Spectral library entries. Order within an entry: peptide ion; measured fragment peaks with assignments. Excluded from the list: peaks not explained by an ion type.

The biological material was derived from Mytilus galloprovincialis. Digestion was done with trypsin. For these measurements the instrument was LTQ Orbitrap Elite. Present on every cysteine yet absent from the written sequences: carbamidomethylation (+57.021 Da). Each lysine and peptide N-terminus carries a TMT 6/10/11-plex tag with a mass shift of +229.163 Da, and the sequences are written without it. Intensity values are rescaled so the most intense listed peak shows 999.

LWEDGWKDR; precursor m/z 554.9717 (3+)
102.055 / 93 Imm-E
175.119 / 519 y1
230.170 / 999 cleaved tag
315.260 / 172 a1
343.254 / 358 b1
529.336 / 167 b2
630.379 / 198 a3
658.378 / 164 b3
736.390 / 120 b8-NH3++
773.402 / 540 b4
830.423 / 190 b5
890.504 / 93 y5
1005.526 / 169 y6
1134.581 / 152 y7
ID confidence: very high, 99%

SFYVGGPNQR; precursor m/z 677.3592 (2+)
112.087 / 55 Imm-R-NH3
120.081 / 81 Imm-F
136.075 / 117 Imm-Y
158.093 / 69 y1-NH3
175.119 / 484 y1
212.103 / 191 internal GGP
230.170 / 999 cleaved tag
269.125 / 82 internal GPN
289.207 / 279 a1
303.177 / 74 y2
317.202 / 448 b1
340.162 / 78 internal PNQ
400.194 / 138 y3-NH3
436.275 / 267 a2
446.263 / 68 b2-H2O
464.271 / 474 b2
497.247 / 248 y4-NH3
514.273 / 93 y4
554.269 / 104 y5-NH3
571.296 / 295 y5
599.339 / 338 a3
611.290 / 173 y6-NH3
627.333 / 943 b3
628.322 / 413 y6
698.404 / 76 a4
726.403 / 363 b4
727.386 / 404 y7
783.422 / 528 b5
840.446 / 843 b6
890.444 / 507 y8
1037.511 / 477 y9
1051.547 / 56 b8
ID confidence: very high, 99%